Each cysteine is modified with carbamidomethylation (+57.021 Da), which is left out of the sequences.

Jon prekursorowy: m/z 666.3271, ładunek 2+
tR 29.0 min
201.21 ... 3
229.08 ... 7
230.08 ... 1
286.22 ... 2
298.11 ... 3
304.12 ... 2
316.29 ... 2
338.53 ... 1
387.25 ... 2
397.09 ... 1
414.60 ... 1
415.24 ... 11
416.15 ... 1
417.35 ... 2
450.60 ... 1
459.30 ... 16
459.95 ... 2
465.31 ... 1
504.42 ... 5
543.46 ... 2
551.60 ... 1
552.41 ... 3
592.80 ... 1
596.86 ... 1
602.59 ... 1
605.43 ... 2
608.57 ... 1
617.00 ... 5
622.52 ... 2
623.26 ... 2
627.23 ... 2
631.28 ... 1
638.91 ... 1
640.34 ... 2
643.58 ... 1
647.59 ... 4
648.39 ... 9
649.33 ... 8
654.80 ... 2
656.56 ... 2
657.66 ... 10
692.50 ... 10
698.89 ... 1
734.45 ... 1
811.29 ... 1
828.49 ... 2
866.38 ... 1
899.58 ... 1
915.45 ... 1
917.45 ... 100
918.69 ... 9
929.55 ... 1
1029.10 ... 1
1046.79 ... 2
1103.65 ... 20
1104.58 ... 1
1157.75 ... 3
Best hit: VEGEPQSTSIER, probability 99%
Protein's organism: Saccharomyces cerevisiae
Neutral mass: 1330.640 Da
Order taken from the database: G3-E4, P5-Q6, S9-E11
Peak identities: 504.42 = y4, 605.43 = y5, 692.50 = y6, 917.45 = y8, 459.30 = y8^2, 1103.65 = y10, 552.41 = y10^2, 617.00 = y11^2, 229.08 = b2, 415.24 = b4, 640.34 = b6, 1157.75 = b11, 543.46 = y10-H2O^2, 201.21 = a2, 387.25 = a4, 657.66 = prec-H2O^2, 416.15 = b4 iso1, 1104.58 = y10 iso1

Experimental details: Biological source: Saccharomyces cerevisiae. Proteins were digested with trypsin. Analysis was carried out on LTQ Orbitrap. Fragments were measured at unit resolution, so match them within 0.5 m/z.